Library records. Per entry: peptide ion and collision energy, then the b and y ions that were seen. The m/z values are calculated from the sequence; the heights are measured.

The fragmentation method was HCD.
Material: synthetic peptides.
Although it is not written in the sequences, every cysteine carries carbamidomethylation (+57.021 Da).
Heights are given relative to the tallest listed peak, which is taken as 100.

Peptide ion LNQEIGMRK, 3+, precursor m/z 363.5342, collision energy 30
(491.276 100.00) (y(4))
(733.403 50.98) (y(6))
(604.360 48.00) (y(5))
(246.142 17.00) (y(4)(2+))
(356.193 16.00) (b(3))
(488.256 14.00) (y(8)(2+))
(228.134 11.00) (b(2))
(303.214 10.00) (y(2))
(302.684 9.00) (y(5)(2+))
(434.254 9.00) (y(3))
(147.113 8.00) (y(1))
(485.235 7.00) (b(4))
(431.234 4.00) (y(7)(2+))
(367.205 2.00) (y(6)(2+))

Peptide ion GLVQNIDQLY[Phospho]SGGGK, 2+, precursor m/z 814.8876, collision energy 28
(1004.408 100.00) (y(9))
(1231.535 58.01) (y(11))
(1117.493 35.01) (y(10))
(648.239 32.01) (y(6))
(405.209 27.00) (y(5))
(270.181 24.00) (b(3))
(761.323 23.00) (y(7))
(171.113 18.99) (b(2))
(680.301 17.00) (y(12)(2+))
(625.367 12.00) (b(6))
(729.835 10.00) (y(13)(2+))
(261.156 9.00) (y(3))
(889.382 5.00) (y(8))
(147.113 4.00) (y(1))
(512.283 4.00) (b(5))
(1359.594 4.00) (y(12))
(398.240 3.00) (b(4))
(1458.662 3.00) (y(13))

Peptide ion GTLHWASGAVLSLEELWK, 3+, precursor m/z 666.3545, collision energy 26
(904.477 100.00) (y(7))
(881.426 68.02) (b(9))
(980.495 66.99) (b(10))
(704.361 39.99) (y(5))
(1017.562 38.99) (y(8))
(817.445 36.01) (y(6))
(666.336 26.00) (b(6))
(441.217 23.00) (b(9)(2+))
(490.751 21.00) (b(10)(2+))
(333.192 16.00) (y(2))
(509.284 15.00) (y(8)(2+))
(147.113 11.00) (y(1))
(575.319 11.00) (y(4))
(590.809 10.00) (b(12)(2+))
(547.293 8.00) (b(11)(2+))
(446.276 6.00) (y(3))
(1093.579 6.00) (b(11))
(452.742 5.00) (y(7)(2+))
(810.389 5.00) (b(8))
(409.219 4.00) (b(4))
(595.299 4.00) (b(5))
(753.368 4.00) (b(7))
(776.394 4.00) (b(15)(2+))
(1116.630 3.00) (y(9))
(558.819 2.00) (y(9)(2+))
(711.872 2.00) (b(14)(2+))
(1180.611 2.00) (b(12))
(405.698 1.00) (b(8)(2+))
(832.936 1.00) (b(16)(2+))
(925.975 1.00) (b(17)(2+))

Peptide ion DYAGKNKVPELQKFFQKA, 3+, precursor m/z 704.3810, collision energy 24
(618.343 100.00) (y(10)(2+))
(876.457 46.77) (b(8))
(947.497 40.27) (b(16)(2+))
(438.732 38.97) (b(8)(2+))
(218.150 35.07) (y(2))
(279.098 35.07) (b(2))
(917.023 29.87) (y(16)(2+))
(881.504 28.57) (y(15)(2+))
(1235.678 22.08) (y(10))
(777.389 19.48) (b(7))
(505.295 16.88) (y(8)(2+))
(788.946 16.88) (y(13)(2+))
(350.135 15.58) (b(3))
(551.780 14.28) (b(10)(2+))
(736.399 14.28) (b(13)(2+))
(768.440 14.28) (y(6))
(640.345 12.98) (y(5))
(896.499 12.98) (y(7))
(672.351 11.69) (b(12)(2+))
(608.322 10.39) (b(11)(2+))
(883.467 10.39) (b(15)(2+))
(493.277 6.49) (y(4))
(809.933 6.49) (b(14)(2+))
(1009.583 6.49) (y(8))
(407.156 5.20) (b(4))
(487.259 5.20) (b(9)(2+))
(852.993 5.20) (y(14)(2+))
(346.208 3.90) (y(3))

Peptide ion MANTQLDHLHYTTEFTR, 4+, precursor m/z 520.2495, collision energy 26
(649.650 100.00) (y(16)(3+))
(653.325 68.02) (y(5))
(423.235 45.00) (y(3))
(625.971 43.99) (y(15)(3+))
(766.878 39.99) (y(12)(2+))
(710.336 32.01) (y(11)(2+))
(754.373 29.00) (y(6))
(881.431 24.00) (y(14)(2+))
(552.278 23.00) (y(4))
(581.277 22.00) (b(10)(2+))
(830.908 21.00) (y(13)(2+))
(203.085 18.01) (b(2))
(587.957 17.00) (y(14)(3+))
(652.823 14.00) (y(10)(2+))
(475.891 11.00) (b(12)(3+))
(917.436 11.00) (y(7))
(527.751 9.00) (y(8)(2+))
(584.293 8.00) (y(9)(2+))
(459.222 6.00) (y(7)(2+))

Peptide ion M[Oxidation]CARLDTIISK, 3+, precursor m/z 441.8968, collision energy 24
(508.809 100.00) (y(9)(2+))
(588.824 68.02) (y(10)(2+))
(347.229 50.98) (y(3))
(234.145 34.01) (y(2))
(473.290 24.00) (y(8)(2+))
(561.361 21.00) (y(5))
(147.113 18.01) (y(1))
(460.313 16.00) (y(4))
(382.165 14.00) (b(6)(2+))
(977.454 12.00) (b(8))
(432.689 11.00) (b(7)(2+))
(308.073 9.00) (b(2))
(489.231 7.00) (b(8)(2+))
(676.388 7.00) (y(6))
(864.370 7.00) (b(7))
(230.660 6.00) (y(4)(2+))
(268.109 6.00) (b(4)(2+))
(281.184 4.00) (y(5)(2+))
(763.323 3.00) (b(6))
(789.472 3.00) (y(7))
(174.118 2.00) (y(3)(2+))
(324.651 2.00) (b(5)(2+))
(379.110 2.00) (b(3))
(535.212 2.00) (b(4))
(545.773 1.00) (b(9)(2+))

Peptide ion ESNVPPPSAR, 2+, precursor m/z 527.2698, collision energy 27
(624.346 100.00) (y(6))
(312.677 20.00) (y(6)(2+))
(331.125 18.01) (b(3))
(527.294 11.00) (y(5))
(430.193 10.00) (b(4))
(723.415 3.00) (y(7))
(217.082 2.00) (b(2))
(837.458 1.00) (y(8))

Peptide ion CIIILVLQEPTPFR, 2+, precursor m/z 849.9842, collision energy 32
(274.122 100.00) (b(2))
(387.206 96.00) (b(3))
(1199.678 91.02) (y(10))
(1086.594 89.01) (y(9))
(987.526 81.98) (y(8))
(1312.762 62.01) (y(11))
(617.341 56.98) (y(5))
(874.442 46.00) (y(7))
(1425.846 46.00) (y(12))
(500.290 37.99) (b(4))
(746.383 23.00) (y(6))
(613.374 16.00) (b(5))
(419.240 10.00) (y(3))
(712.443 7.00) (b(6))
(175.119 6.00) (y(1))
(520.288 3.00) (y(4))

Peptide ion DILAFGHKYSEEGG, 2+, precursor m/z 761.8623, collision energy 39
(229.118 100.00) (b(2))
(342.202 42.99) (b(3))
(133.061 15.00) (y(2))
(769.336 13.00) (y(7))
(413.239 7.00) (b(4))
(704.349 7.00) (y(13)(2+))
(963.417 6.00) (y(9))
(906.395 5.00) (y(8))
(262.103 3.00) (y(3))
(882.483 3.00) (b(8))
(1110.485 3.00) (y(10))
(1181.522 3.00) (y(11))
(453.701 2.00) (y(8)(2+))
(523.277 2.00) (b(9)(2+))
(555.746 2.00) (y(10)(2+))
(641.241 2.00) (y(6))
(478.178 1.00) (y(5))
(754.388 1.00) (b(7))

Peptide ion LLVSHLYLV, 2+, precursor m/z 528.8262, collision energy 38
(227.175 100.00) (b(2))
(550.335 66.99) (b(5))
(663.419 60.99) (b(6))
(118.086 48.00) (y(1))
(231.170 38.99) (y(2))
(826.482 33.01) (b(7))
(830.477 7.00) (y(7))
(644.377 6.00) (y(5))
(731.409 4.00) (y(6))
(275.671 3.00) (b(5)(2+))
(943.561 3.00) (y(8))
(326.244 2.00) (b(3))

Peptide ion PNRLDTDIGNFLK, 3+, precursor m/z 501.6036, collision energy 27
(406.698 100.00) (b(7)(2+))
(578.330 97.02) (y(5))
(812.390 54.98) (b(7))
(703.375 49.00) (y(12)(2+))
(298.661 36.01) (b(5)(2+))
(691.414 34.01) (y(6))
(548.773 18.01) (b(10)(2+))
(147.113 15.00) (y(1))
(806.441 15.00) (y(7))
(596.315 13.00) (b(5))
(622.307 12.00) (b(11)(2+))
(907.488 12.00) (y(8))
(346.211 10.00) (y(6)(2+))
(463.241 10.00) (b(8)(2+))
(349.185 9.00) (b(6)(2+))
(260.197 7.00) (y(2))
(521.308 6.00) (y(4))
(646.354 6.00) (y(11)(2+))
(407.265 5.00) (y(3))
(697.363 5.00) (b(6))
(1096.538 5.00) (b(10))
(454.248 3.00) (y(8)(2+))
(481.288 3.00) (b(4))
(491.751 3.00) (b(9)(2+))
(925.474 3.00) (b(8))
(212.103 2.00) (b(2))
(241.148 2.00) (b(4)(2+))
(368.204 2.00) (b(3))
(678.849 2.00) (b(12)(2+))
(982.495 2.00) (b(9))
(1022.515 2.00) (y(9))
(1243.607 2.00) (b(11))